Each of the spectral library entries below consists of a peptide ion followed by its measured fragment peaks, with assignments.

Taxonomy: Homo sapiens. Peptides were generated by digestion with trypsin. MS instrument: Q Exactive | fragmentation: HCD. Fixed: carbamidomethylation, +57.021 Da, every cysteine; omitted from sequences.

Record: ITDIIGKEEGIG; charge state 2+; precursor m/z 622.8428
110.072 16
120.081 9
129.103 25
130.087 8
136.076 7
142.123 9
143.118 6
147.114 18
161.076 6
169.134 7
175.119 6
187.145 100 a2
200.141 5
201.124 9
209.103 7
215.141 27 b2
218.153 18
227.278 5
240.133 7
251.152 17
260.143 11
276.167 15
308.135 12
312.157 9 b3-H2O
322.186 5
330.168 29 b3
331.234 5
349.201 22
377.196 52
384.190 35
415.255 9 a4
443.250 10 b4
455.223 15
462.288 19
490.281 52
500.280 7 b9^2
526.262 6
586.316 5
605.297 11
605.745 11
614.315 13 p-NH3^2
632.327 7 y6
662.282 6
680.856 7
689.352 17 y7
690.343 5
712.869 7
727.400 13
793.385 8
795.409 19
795.893 11
800.878 7
802.436 23 y8
803.429 9
818.887 5
827.405 27
875.428 5
915.499 5 y9
970.534 14
1030.532 14 y10
1056.549 15 b10
1146.507 5
1210.463 10
1259.566 5
Certainty: very strong

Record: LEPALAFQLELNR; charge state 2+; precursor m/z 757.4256
110.073 18
120.082 19 imm. F
129.103 20
130.088 11
136.077 14
141.104 18
147.114 24
159.077 14
159.092 8
169.099 42
175.121 14 y1
180.451 7
215.140 14 a2
218.152 17
240.103 8
243.136 19 b2
260.351 7
282.183 20 internal PAL
289.192 15
301.116 9
314.248 7
353.220 17 internal PALA
375.203 8
386.210 8
397.213 8
403.234 32 internal ALAF
412.146 10
493.200 8
516.322 17
607.250 20
636.364 14 y11^2
644.369 10 y5
663.386 26
720.337 24
739.344 9
747.363 7
772.436 29 y6
774.414 19
778.342 25
791.451 10
792.452 10
793.419 9
835.365 100
877.410 17
878.426 15
902.486 9 y7-NH3
903.486 10 y7-NH3 iso1
906.438 25
908.454 10
919.509 45 y7
920.496 28
934.437 71
935.437 76
990.538 75 y8
1047.524 17
1048.519 20
1091.560 10
1092.558 12
1093.543 10
1103.630 38 y9
1174.656 14 y10
1177.568 17
1203.597 11
1271.720 38 y11
Certainty: very strong